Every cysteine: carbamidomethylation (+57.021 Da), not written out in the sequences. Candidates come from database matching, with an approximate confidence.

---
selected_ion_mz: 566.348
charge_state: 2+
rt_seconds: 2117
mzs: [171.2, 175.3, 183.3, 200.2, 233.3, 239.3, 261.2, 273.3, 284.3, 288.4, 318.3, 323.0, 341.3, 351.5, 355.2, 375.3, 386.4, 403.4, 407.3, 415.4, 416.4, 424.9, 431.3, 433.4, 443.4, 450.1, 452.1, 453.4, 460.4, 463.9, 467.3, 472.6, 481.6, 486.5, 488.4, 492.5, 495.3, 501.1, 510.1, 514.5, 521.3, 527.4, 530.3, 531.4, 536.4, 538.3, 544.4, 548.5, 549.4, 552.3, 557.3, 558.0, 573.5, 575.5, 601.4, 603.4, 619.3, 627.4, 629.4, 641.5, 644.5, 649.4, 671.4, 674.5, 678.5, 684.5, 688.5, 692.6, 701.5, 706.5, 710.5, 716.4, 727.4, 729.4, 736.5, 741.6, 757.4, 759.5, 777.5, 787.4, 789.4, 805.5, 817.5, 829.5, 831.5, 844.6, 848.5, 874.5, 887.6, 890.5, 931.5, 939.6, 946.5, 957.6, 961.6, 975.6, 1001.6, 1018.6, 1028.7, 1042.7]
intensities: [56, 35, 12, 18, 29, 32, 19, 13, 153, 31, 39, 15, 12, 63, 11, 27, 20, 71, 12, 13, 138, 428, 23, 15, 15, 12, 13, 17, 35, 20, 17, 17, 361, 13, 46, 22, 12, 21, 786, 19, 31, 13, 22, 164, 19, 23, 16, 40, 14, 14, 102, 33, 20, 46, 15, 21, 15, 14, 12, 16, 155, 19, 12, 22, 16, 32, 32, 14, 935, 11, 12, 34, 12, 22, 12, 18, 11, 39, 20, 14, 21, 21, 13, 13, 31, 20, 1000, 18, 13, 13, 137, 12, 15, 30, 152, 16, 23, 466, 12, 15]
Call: IGLFGLDKLR
Match confidence: 99%
Modified residues: none | Chemical formula: C53H90N14O13 | Backbone bonds with an ion: 9 of 9 | Observed mass: 1130.681 Da | Stretches of unproven order: none
Peak annotations: 171.2 [b2]; 175.3 [y1]; 284.3 [b3]; 288.4 [y2]; 351.5 [y6²⁺]; 403.4 [a4]; 416.4 [y3]; 424.9 [y7²⁺]; 431.3 [b4]; 460.4 [a5]; 481.6 [y8²⁺]; 488.4 [b5]; 510.1 [y9²⁺]; 531.4 [y4]; 557.3 [precursor-H2O²⁺]; 573.5 [a6]; 644.5 [y5]; 684.5 [y6-NH3]; 688.5 [a7]; 701.5 [y6]; 716.4 [b7]; 831.5 [y7-NH3]; 844.6 [b8]; 848.5 [y7]; 957.6 [b9]; 961.6 [y8]; 1001.6 [y9-NH3]; 1018.6 [y9]

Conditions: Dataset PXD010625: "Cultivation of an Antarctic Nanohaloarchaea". Sample details: run type: fraction series; organism: Candidatus Nanohaloarchaeum antarcticus with Halorubrum lacusprofundi (enrichment co-culture); material: cells (whole cell protein extract); extract: SDS-PAGE gel slice, in-gel trypsin digest; fraction: gel slice below 52 kDa. The digest was prepared with trypsin. Instrument of acquisition: Orbitrap Fusion Lumos. Fragments were measured at unit resolution, so match them within 0.5 m/z.